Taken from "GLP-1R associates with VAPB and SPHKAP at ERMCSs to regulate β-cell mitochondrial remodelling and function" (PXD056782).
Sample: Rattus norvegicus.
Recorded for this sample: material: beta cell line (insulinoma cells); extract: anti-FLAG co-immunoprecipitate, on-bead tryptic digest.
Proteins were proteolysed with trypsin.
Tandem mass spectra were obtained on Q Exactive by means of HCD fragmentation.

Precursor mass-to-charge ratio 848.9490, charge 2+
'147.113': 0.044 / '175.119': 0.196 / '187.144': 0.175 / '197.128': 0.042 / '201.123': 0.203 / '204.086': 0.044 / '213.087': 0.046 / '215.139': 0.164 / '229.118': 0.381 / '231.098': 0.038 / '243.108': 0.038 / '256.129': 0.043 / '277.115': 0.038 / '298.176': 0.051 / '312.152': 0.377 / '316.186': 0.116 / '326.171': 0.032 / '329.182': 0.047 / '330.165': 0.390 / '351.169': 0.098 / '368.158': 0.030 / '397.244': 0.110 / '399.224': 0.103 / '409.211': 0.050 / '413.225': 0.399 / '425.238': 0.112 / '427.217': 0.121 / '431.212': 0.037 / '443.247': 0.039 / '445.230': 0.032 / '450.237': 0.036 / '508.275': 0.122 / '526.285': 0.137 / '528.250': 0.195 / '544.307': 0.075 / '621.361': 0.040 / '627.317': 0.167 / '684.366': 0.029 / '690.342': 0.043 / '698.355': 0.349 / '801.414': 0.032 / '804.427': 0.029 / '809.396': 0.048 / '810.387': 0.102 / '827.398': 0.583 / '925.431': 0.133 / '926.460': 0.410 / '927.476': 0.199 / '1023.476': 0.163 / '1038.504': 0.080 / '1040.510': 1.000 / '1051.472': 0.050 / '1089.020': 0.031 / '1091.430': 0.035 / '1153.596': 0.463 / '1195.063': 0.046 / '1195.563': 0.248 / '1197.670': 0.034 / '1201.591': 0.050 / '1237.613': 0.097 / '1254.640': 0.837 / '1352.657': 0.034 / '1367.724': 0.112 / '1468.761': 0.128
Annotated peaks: y(1)+ +R (175.119), y(3)+ +TH (413.225), y(4)+ +D (528.250), y(5)+ +V (627.317), y(6)+ +A (698.355), y(7)+ +E (827.398), y(8)+ +V (926.460), y(9)+ +N (1040.510), y(10)+ +L (1153.596), y(11)+ +T (1254.640), y(12)+ +I (1367.724), y(12)++ (684.366), y(13)+ +T (1468.761), b(2)+ +VE (229.118), b(3)+ +T (330.165), b(4)+ +I (443.247), y(7)-H2O+ (809.396), y(9)-NH3+ (1023.476), y(11)-NH3+ (1237.613), b(3)-H2O+ (312.152), b(4)-H2O+ (425.238), b(5)-H2O+ (526.285), a(2)+ (201.123), internal TI-CO (187.144), internal TI-H2O (197.128), internal ET-H2O (213.087), internal TI (215.139), internal ET (231.098), internal TIT-H2O (298.176), internal TIT (316.186), internal TLN (329.182), internal VEAV (399.224), internal ETIT (445.230)
Putative IDs: {"VETITLNVEAVDTHR": "secure"}
Chemical formula: C72H121N21O26 | Theoretical neutral mass: 1695.8792 Da | Precursor error: +2.5 ppm | Bond coverage: 12 of 14 | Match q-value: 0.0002 | Protein: 6-phosphofructo-2-kinase/fructose-2,6-bisphosphatase 2 (Pfkfb2, Q9JJH5) | Residues: 435-449 | Organism: Rattus norvegicus | Neutral mass: 1695.883 Da